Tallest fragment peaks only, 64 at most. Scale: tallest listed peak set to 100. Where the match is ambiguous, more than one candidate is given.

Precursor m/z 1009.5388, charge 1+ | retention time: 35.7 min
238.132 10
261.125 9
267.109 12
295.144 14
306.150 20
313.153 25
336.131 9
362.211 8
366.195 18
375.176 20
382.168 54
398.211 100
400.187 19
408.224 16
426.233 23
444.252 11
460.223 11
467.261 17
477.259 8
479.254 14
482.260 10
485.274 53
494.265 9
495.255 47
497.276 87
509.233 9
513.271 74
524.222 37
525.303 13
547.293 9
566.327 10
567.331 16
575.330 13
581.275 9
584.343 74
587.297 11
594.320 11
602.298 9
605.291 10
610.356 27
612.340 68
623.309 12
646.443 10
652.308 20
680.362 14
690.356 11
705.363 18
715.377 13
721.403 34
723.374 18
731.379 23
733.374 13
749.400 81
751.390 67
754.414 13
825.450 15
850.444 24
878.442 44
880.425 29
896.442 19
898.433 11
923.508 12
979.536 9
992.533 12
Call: SPAGSIVHEL [secure]
Mods: none; Formula: C44H72N12O15; Calculated mass: 1008.5240 Da; Error: +7.4 ppm; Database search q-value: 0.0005; Protein: Asparagine--tRNA ligase, cytoplasmic (NARS1, O43776); Protein positions: 368-377; Organism: Homo sapiens; Precursor neutral mass: 1008.532 Da
Assignments:
398.21	y3
497.28	y4
749.40	b8
513.27	b6
584.34	a7
612.34	b7
485.27	a6
495.26	b6-18
878.44	b9
721.40	a8
610.36	y5
313.15	b4
850.44	a9
426.23	internal-PAGSI
400.19	b5
825.45	y8
525.30	internal-PAGSIV
754.41	y7
267.11	internal-HE

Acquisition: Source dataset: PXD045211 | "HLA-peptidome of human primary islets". Sample species: Homo sapiens. Experimental condition: material: pancreatic islets; clinical group: non-diabetic donor; treatment: none (untreated); extract: HLA class I-bound peptides (W6/32 immunoprecipitation). A protease was not used on the sample before the peptides were measured. The peptides were measured on timsTOF SCP.